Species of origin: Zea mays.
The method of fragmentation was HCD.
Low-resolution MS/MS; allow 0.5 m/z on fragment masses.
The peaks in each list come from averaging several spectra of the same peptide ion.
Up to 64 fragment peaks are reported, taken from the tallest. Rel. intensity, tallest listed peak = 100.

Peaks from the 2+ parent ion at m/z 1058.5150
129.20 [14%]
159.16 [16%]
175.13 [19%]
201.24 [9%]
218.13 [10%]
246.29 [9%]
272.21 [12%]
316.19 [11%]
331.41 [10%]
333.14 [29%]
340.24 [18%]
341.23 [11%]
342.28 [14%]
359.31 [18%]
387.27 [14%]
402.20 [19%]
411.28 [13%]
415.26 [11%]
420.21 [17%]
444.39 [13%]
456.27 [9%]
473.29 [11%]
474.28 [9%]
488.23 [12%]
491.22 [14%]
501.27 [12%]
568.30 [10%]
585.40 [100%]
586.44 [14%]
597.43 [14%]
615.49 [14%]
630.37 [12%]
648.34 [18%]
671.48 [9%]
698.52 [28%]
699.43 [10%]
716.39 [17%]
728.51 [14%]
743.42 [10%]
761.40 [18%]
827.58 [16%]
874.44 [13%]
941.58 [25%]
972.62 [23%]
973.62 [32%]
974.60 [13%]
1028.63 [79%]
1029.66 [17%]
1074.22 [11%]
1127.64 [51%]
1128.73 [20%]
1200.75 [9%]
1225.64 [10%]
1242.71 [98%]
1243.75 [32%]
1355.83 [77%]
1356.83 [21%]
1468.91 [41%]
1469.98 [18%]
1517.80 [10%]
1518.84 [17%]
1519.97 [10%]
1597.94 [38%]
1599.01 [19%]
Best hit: C(+57.02)GDSVELLDVSNELPELAR [very strong]
Formula: C88H146N24O34S
Matched intensity: 72%
Residues whose order the peaks leave open: C1-G2
Ion assignments: 175.13 (y1) | 246.29 (y2) | 359.31 (y3) | 488.23 (y4) | 585.40 (y5) | 698.52 (y6) | 827.58 (y7) | 941.58 (y8) | 1028.63 (y9) | 1127.64 (y10) | 1242.71 (y11) | 1355.83 (y12) | 1468.91 (y13) | 1597.94 (y14) | 218.13 (b2) | 333.14 (b3) | 420.21 (b4) | 648.34 (b6) | 761.40 (b7) | 874.44 (b8) | 342.28 (y3-NH3) | 568.30 (y5-NH3) | 1225.64 (y11-NH3) | 402.20 (b4-H2O) | 501.27 (b5-H2O) | 630.37 (b6-H2O) | 743.42 (b7-H2O) | 491.22 (a5) | 586.44 (y5 iso1) | 699.43 (y6 iso1) | 1029.66 (y9 iso1) | 1128.73 (y10 iso1) | 1243.75 (y11 iso1) | 1356.83 (y12 iso1) | 1469.98 (y13 iso1) | 1599.01 (y14 iso1)